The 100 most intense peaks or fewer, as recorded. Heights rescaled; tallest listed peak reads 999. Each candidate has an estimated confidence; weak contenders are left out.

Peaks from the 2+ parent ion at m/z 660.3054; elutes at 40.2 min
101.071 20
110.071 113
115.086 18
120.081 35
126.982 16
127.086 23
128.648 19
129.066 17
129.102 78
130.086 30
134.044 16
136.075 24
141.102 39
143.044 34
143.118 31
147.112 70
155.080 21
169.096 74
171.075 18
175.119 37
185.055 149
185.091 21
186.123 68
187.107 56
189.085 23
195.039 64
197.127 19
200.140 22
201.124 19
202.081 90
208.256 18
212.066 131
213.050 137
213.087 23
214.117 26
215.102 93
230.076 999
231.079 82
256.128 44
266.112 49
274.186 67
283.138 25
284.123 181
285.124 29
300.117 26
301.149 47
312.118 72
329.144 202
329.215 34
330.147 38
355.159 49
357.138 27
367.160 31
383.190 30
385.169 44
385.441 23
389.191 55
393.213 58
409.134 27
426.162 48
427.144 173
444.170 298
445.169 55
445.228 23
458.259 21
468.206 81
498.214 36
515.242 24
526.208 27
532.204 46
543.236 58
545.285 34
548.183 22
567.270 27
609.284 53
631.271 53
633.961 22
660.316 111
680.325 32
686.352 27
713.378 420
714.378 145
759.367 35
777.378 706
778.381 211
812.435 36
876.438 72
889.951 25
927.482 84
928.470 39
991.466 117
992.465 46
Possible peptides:
1) DNVDVPACEMVK (0.99)
Modified residues: none
Calculated monoisotopic mass: 1318.5897 Da
Mass error: +4.9 ppm
Intensity explained: 60%
Source protein: 5-methyltetrahydropteroyltriglutamate--homocysteine S-methyltransferase (DASC09_046730, A0AAV5QT74)
Peak identities:
m/z 129.10: y1-H2O
m/z 130.09: y1-NH3
m/z 141.10: internal PA-CO
m/z 147.11: y1
m/z 169.10: internal PA
m/z 186.12: internal NV-CO
m/z 187.11: internal VD-CO
m/z 197.13: internal VP
m/z 202.08: a2
m/z 212.07: b2-H2O
m/z 213.05: b2-NH3
m/z 214.12: internal NV
m/z 215.10: internal VD
m/z 230.08: b2
m/z 231.08: b2 M+1
m/z 301.15: a3
m/z 312.12: b3-NH3
m/z 329.14: b3
m/z 330.15: b3 M+1
m/z 389.19: y7^2
m/z 426.16: b4-H2O
m/z 427.14: b4-NH3
m/z 444.17: b4
m/z 445.17: b4 M+1
m/z 526.21: b5-NH3
m/z 543.24: b5
m/z 609.28: y5
m/z 759.37: y7-H2O
m/z 777.38: y7
m/z 778.38: y7 M+1
m/z 876.44: y8
m/z 991.47: y9
m/z 992.47: y9 M+1

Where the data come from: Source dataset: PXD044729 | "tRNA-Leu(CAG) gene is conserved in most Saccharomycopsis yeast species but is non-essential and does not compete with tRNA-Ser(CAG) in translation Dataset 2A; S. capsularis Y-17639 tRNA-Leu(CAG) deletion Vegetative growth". Organism of origin: Saccharomycopsis capsularis. The study asks whether the conserved tRNA-Leu(CAG) gene in Saccharomycopsis yeasts, which translate CUG as serine, contributes to leucine translation at CUG codons. This dataset covers proteomics of an S. capsularis strain with the single tRNA-Leu(CAG) gene deleted, grown vegetatively, to check the amino acid identity at CUG sites. Conditions of this sample: strain: NRRL Y-17639; genotype: tRNA-Leu(CAG) deletion; material: cells; medium: YPD agar; time: 3 days vegetative growth. Digestion of the proteins employed trypsin. Spectra from Q Exactive, fragmentation method HCD.